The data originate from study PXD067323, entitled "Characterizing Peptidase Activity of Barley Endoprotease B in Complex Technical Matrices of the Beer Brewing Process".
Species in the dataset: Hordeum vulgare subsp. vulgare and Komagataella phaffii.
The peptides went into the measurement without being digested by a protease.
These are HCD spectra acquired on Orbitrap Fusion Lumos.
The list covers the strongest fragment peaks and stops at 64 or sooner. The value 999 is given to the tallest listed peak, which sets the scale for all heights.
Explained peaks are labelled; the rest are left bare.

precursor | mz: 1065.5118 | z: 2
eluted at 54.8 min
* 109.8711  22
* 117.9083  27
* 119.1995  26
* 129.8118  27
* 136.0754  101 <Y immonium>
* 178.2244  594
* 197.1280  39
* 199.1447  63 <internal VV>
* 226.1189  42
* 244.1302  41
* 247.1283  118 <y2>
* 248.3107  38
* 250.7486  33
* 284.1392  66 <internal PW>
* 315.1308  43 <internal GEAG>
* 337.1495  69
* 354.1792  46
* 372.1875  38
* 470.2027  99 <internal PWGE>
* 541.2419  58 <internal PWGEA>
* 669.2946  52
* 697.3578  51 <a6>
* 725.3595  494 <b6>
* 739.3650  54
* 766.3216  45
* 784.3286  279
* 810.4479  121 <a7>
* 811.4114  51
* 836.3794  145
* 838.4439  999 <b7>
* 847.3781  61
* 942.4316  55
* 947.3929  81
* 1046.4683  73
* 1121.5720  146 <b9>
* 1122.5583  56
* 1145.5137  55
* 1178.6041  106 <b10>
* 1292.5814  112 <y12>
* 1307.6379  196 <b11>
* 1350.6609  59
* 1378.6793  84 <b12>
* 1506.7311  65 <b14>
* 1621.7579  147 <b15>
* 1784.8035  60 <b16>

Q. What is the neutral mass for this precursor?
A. The calculation (m/z − 1.00728) × 2 returns 2129.009 Da.

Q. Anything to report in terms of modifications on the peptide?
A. Nope.

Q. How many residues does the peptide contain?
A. Length: 19 residues.

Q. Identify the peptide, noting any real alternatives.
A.
#1 VRNPEEIPWGEAGADYVVE 99%